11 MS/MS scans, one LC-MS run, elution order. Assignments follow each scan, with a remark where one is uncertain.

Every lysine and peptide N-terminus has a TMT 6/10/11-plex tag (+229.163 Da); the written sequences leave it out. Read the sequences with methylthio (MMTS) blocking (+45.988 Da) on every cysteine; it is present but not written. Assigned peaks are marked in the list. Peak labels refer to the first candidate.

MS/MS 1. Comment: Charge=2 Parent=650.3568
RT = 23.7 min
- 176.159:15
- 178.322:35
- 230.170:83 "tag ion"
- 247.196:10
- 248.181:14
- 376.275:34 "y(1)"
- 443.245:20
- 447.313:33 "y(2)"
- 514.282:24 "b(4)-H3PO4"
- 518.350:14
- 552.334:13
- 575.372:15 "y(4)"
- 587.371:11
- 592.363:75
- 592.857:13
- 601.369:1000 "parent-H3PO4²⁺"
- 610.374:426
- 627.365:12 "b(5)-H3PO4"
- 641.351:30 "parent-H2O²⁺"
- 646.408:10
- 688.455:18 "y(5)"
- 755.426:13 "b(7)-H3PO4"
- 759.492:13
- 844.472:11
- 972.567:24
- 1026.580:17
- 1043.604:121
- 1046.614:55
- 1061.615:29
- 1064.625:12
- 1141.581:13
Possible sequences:
1. AGSS[Phospho]LAGAK: 55%
2. AGS[Phospho]SLAGAK: 40%
Source protein: Shugoshin 2A (Sgo2a, Q7TSY8)
Organism: Mus musculus
Precursor neutral mass: 1298.699 Da

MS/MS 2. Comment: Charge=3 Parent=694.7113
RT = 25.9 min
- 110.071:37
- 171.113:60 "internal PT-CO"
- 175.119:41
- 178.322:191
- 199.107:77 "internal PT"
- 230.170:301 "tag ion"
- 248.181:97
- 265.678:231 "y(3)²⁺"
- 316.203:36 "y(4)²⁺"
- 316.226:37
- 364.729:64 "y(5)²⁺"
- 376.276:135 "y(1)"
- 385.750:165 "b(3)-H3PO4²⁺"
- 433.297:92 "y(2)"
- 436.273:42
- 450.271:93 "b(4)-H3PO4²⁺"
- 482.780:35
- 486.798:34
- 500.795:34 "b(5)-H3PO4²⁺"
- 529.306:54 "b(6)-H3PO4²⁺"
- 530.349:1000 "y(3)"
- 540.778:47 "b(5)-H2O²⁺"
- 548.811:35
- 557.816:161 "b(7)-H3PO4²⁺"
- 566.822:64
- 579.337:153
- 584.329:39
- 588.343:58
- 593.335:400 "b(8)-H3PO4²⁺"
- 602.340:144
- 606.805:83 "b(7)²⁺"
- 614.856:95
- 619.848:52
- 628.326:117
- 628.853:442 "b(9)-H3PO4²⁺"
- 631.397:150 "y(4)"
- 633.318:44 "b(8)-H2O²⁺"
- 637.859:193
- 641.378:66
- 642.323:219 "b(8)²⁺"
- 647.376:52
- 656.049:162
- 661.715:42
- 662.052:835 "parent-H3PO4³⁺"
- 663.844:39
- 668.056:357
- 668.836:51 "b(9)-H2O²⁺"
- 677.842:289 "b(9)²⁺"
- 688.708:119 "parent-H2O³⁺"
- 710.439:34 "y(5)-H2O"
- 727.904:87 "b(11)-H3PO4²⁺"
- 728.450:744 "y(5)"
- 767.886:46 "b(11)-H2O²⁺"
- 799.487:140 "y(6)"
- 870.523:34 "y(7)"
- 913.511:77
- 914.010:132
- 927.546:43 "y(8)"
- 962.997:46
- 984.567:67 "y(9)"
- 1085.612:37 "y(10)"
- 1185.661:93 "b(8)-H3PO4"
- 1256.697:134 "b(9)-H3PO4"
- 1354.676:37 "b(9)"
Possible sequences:
1. KNS[Phospho]ETGGAAPTPGK: 99%
Chemical formula: C78[13C]12H152N20[15N]3O30P
Source protein: SH2 domain-containing adapter protein E (She, Q8BSD5)
Organism: Mus musculus
Precursor neutral mass: 2081.112 Da

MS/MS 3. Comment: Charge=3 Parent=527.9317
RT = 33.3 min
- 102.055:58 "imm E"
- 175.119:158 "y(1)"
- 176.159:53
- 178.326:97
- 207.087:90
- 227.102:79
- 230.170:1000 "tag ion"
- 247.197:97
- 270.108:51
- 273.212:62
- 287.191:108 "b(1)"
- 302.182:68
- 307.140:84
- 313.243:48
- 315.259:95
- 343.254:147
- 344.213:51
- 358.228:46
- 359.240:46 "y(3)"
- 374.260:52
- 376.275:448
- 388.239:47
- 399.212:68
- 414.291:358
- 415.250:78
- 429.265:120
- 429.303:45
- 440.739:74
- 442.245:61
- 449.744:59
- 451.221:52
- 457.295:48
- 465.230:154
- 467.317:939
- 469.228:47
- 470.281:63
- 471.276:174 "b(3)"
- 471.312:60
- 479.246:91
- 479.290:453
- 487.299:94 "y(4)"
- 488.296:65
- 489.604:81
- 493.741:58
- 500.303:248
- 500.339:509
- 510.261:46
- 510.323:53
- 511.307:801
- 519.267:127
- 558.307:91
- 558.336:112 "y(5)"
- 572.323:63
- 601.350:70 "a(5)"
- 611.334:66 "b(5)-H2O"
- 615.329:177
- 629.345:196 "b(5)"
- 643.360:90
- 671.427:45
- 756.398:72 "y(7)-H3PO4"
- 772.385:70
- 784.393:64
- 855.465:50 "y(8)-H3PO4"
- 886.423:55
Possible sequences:
1. GPSGTVS[Phospho]EAQLAR: 90%
Chemical formula: C60[13C]4H110N18[15N]O25P
Source protein: Myoferlin (Myof, Q69ZN7)
Organism: Mus musculus
Precursor neutral mass: 1580.773 Da

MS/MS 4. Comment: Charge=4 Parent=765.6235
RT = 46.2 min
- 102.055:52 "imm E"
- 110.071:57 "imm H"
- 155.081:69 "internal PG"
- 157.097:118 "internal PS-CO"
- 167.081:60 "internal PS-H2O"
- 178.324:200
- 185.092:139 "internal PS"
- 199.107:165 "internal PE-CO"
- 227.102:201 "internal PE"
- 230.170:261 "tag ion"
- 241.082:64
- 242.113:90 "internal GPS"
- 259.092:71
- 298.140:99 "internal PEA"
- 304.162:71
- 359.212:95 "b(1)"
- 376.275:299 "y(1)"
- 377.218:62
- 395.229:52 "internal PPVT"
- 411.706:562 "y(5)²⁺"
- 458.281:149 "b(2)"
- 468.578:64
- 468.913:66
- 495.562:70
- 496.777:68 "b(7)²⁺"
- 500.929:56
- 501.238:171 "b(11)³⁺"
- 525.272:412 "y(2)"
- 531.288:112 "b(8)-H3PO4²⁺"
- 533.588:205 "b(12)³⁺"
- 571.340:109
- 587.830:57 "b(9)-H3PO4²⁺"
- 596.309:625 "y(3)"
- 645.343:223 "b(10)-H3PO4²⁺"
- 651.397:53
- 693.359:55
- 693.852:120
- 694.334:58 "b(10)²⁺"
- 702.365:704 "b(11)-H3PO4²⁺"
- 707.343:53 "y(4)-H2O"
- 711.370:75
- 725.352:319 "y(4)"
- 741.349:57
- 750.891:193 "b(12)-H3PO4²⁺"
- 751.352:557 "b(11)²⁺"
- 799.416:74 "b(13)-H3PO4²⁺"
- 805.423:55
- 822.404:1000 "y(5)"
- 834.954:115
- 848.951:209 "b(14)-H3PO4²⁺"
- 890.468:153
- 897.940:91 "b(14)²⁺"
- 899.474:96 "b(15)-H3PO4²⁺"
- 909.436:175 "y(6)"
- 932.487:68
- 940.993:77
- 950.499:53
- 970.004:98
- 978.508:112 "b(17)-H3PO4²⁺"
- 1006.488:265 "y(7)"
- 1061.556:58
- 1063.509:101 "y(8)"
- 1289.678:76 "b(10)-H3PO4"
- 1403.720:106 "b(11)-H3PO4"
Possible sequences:
1. EVPGRSHS[Phospho]LDNPPVTTGPSPEACK: 85%
2. EVPGRS[Phospho]HSLDNPPVTTGPSPEACK: 15%
Chemical formula: C121[13C]8H210N33[15N]2O44PS2
Source protein: Obscurin (Obscn, A2AAJ9)
Organism: Mus musculus
Precursor neutral mass: 3058.465 Da

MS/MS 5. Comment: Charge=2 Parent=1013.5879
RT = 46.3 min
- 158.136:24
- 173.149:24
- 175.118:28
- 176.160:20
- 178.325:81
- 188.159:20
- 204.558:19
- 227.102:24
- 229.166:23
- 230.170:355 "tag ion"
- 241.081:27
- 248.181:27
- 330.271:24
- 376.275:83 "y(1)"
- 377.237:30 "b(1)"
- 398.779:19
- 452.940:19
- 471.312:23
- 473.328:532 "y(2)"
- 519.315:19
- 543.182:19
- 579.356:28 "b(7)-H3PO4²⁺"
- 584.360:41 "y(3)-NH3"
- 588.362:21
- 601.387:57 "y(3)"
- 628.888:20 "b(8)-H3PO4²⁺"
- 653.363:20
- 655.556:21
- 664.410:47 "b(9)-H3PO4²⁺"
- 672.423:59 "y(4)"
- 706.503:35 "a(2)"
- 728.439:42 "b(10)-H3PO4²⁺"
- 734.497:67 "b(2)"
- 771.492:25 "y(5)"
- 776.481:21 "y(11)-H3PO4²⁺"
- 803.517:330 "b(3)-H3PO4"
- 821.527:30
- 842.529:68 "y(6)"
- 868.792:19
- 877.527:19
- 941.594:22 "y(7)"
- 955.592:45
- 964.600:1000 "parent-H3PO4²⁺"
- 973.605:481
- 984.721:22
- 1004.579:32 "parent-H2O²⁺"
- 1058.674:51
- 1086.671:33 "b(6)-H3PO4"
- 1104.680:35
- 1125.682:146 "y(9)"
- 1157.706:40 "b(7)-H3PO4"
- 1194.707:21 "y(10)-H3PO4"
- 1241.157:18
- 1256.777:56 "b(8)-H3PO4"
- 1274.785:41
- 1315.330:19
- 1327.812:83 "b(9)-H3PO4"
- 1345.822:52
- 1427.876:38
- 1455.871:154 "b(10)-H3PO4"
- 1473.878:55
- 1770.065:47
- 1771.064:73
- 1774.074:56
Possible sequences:
1. FKS[Phospho]PSVAVAQPK: 98%
Chemical formula: C82[13C]12H156N18[15N]3O25P
Source protein: Electrogenic aspartate/glutamate antiporter SLC25A12, mitochondrial (Slc25a12, Q8BH59)
Organism: Mus musculus
Precursor neutral mass: 2025.161 Da

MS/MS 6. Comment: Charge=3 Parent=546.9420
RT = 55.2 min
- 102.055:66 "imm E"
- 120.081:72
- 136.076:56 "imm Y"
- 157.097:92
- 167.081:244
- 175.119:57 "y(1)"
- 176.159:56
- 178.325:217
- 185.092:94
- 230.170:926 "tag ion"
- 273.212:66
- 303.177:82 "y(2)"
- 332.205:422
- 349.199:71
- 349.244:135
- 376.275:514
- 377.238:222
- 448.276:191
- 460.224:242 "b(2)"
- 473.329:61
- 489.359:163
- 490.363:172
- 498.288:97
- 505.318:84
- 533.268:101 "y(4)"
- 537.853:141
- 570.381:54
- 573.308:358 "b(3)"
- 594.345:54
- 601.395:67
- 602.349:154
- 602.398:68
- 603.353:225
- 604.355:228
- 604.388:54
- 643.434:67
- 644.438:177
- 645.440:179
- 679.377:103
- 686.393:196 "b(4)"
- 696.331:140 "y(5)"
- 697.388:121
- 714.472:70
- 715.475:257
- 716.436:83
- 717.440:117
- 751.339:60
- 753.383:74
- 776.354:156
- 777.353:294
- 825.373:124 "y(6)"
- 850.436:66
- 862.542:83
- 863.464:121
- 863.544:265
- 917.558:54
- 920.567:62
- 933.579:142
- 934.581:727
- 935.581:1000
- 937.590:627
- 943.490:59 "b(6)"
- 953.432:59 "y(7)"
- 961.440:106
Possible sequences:
1. DDLLQEYTEQR: 90%
Chemical formula: C67[13C]4H112N17[15N]O26
Source protein: Supervillin (Svil, Q8K4L3)
Organism: Mus musculus
Precursor neutral mass: 1637.804 Da

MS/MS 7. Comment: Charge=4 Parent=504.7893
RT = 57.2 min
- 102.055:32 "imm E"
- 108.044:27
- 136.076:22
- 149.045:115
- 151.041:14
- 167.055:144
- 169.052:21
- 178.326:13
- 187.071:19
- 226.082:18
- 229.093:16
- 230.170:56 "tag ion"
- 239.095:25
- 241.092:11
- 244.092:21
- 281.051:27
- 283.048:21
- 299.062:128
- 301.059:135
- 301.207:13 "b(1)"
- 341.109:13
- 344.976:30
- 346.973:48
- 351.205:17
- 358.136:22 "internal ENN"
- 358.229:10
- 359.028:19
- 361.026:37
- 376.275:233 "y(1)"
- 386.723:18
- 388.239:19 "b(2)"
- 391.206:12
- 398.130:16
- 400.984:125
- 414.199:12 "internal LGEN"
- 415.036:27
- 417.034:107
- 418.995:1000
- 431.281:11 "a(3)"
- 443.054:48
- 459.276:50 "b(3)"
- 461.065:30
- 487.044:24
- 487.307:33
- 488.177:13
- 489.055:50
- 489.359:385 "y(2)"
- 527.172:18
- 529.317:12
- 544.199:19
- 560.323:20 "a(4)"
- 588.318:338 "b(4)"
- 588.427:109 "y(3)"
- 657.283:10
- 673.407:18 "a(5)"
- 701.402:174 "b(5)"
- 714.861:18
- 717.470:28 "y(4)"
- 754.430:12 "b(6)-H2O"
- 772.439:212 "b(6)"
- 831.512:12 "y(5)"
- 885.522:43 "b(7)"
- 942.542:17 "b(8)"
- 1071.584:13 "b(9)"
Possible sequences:
1. ASAELALGENNEVLK: 99%
Chemical formula: C82[13C]8H152N20[15N]2O29
Source protein: Aspartate aminotransferase, mitochondrial (Got2, P05202)
Organism: Mus musculus
Precursor neutral mass: 2015.128 Da

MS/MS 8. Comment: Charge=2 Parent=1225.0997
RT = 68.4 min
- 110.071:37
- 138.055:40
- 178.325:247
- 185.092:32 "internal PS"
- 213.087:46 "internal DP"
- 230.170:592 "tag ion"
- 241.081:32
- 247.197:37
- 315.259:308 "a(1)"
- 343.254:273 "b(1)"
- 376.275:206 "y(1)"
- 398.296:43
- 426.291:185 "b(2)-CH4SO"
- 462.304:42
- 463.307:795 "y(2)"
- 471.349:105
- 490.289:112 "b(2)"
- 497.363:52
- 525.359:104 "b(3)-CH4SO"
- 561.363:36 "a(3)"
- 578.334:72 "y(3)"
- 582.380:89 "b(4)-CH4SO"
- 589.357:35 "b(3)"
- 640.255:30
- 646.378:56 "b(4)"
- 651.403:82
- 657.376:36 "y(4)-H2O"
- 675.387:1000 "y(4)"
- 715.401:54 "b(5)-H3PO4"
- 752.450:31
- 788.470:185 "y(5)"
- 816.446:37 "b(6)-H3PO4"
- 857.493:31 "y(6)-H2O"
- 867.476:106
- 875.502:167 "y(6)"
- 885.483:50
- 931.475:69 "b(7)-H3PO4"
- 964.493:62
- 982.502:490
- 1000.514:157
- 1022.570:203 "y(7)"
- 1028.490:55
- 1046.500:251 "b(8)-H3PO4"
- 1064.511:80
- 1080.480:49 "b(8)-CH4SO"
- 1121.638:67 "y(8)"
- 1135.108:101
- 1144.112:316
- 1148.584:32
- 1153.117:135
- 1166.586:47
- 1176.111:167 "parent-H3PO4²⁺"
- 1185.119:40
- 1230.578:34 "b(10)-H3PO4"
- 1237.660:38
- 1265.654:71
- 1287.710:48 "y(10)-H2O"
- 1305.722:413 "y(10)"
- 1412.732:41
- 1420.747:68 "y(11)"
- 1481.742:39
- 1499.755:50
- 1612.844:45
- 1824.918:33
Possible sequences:
1. IM[Oxidation]VGS[Phospho]TDDPSVFSLPDSK: 80%
2. IM[Oxidation]VGST[Phospho]DDPSVFSLPDSK: 20%
Source protein: 5'-AMP-activated protein kinase subunit beta-2 (Prkab2, Q6PAM0)
Organism: Mus musculus
Precursor neutral mass: 2448.185 Da

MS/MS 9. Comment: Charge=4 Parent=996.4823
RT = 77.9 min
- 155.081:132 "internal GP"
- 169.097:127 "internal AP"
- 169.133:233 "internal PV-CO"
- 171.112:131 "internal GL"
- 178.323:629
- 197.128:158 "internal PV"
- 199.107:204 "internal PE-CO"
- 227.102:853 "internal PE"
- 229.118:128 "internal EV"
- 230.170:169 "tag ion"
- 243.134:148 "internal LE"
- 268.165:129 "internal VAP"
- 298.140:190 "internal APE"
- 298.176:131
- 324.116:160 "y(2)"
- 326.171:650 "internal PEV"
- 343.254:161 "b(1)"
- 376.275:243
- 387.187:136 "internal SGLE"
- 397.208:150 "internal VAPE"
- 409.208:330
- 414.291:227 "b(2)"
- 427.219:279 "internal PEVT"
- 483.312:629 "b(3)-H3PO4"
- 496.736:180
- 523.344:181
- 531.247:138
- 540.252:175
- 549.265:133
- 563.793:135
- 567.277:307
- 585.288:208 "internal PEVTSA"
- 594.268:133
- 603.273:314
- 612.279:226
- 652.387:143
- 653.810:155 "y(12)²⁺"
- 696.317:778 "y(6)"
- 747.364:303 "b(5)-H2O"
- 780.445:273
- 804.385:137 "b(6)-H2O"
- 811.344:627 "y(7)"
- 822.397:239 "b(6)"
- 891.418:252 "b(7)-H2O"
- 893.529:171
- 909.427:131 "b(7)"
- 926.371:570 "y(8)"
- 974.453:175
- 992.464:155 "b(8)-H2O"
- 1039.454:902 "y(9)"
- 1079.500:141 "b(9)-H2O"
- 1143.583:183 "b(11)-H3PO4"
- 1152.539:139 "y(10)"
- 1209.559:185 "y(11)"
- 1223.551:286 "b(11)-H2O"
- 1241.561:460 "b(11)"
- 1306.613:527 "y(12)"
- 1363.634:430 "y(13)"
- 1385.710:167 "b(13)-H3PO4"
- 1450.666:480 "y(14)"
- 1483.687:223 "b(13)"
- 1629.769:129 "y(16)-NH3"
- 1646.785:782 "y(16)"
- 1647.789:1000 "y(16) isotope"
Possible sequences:
1. LAS[Phospho]PSGSTSSGLEVVAPEVTSAPVSGPGILDDSATICR: 90%
Chemical formula: C162[13C]4H278N42[15N]O63PS2
Source protein: Transcription intermediary factor 1-beta (Trim28, Q62318)
Organism: Mus musculus
Precursor neutral mass: 3981.900 Da

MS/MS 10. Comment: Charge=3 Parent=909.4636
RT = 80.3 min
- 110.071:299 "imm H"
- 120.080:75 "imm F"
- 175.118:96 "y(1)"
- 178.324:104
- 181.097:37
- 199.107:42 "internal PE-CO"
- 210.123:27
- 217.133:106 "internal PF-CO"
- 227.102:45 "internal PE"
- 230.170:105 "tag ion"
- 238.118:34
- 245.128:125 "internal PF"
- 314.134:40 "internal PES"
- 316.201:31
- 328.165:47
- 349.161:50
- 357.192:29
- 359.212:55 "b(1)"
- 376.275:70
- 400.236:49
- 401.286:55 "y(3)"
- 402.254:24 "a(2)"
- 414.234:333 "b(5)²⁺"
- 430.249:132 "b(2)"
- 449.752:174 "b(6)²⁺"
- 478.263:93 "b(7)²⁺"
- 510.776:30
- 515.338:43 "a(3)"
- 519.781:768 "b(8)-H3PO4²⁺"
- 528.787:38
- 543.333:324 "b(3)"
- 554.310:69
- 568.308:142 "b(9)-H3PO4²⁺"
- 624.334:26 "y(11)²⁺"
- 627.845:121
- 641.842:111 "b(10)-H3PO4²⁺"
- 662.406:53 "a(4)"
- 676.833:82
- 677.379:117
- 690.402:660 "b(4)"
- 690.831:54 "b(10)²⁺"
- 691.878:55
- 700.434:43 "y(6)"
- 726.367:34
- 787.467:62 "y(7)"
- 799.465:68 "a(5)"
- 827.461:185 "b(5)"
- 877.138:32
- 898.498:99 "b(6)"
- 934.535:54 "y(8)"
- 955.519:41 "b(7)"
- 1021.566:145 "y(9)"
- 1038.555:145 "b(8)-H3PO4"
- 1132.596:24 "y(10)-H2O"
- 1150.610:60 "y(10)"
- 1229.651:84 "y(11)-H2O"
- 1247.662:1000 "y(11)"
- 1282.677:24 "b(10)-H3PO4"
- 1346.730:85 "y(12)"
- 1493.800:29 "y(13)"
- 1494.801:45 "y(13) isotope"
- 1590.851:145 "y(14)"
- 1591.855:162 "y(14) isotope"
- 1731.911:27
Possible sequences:
1. EAIFHAGT[Phospho]PFVPESFSGLELLR: 99%
Chemical formula: C121[13C]4H190N28[15N]O37P
Source protein: Myozenin-3 (Myoz3, Q8R4E4)
Organism: Mus musculus
Precursor neutral mass: 2725.369 Da

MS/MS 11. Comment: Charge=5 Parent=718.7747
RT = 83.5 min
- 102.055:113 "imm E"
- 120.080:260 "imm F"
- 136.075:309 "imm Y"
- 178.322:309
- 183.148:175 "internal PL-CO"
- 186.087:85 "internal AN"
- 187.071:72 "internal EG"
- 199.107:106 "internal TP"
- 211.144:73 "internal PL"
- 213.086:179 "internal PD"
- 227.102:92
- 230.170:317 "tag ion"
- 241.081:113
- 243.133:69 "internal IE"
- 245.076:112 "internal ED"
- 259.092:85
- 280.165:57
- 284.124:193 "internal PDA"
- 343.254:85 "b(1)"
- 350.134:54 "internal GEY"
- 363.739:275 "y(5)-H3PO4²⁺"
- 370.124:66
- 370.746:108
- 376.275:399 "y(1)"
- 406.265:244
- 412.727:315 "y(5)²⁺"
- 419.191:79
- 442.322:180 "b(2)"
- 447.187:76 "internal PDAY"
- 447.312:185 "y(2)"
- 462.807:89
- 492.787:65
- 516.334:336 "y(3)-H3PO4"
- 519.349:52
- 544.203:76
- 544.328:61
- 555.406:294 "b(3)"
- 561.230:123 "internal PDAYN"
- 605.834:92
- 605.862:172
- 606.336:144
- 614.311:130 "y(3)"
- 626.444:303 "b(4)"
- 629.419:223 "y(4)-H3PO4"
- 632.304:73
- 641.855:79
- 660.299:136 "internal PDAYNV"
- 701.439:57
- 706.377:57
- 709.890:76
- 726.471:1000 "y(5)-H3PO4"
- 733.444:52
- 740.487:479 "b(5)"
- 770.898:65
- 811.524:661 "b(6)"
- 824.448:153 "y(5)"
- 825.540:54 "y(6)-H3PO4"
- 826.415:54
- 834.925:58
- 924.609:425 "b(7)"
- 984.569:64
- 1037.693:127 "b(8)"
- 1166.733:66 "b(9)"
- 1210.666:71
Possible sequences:
1. LVIANALIEDEGEYVFTPDAYNVPLS[Phospho]AK: 99%
Chemical formula: C156[13C]8H256N33[15N]2O52P
Source protein: Myosin-binding protein C, slow-type (Mybpc1, A0A571BEN1)
Organism: Mus musculus
Precursor neutral mass: 3588.837 Da

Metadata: The biological source of the sample is Mus musculus. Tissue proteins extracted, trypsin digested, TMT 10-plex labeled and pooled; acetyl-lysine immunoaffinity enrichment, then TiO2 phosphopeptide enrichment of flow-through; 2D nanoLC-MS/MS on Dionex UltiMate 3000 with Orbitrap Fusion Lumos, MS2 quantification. Conditions of this sample: strain: C57BL/6J; material: quadriceps muscle; extract: TiO2 phosphopeptide enrichment (acetyl-lysine flow-through); sex: female; mixed groups: young, aged, aged + Corylin, pooled reference. The proteins were cleaved with trypsin. Instrument | Orbitrap Fusion Lumos.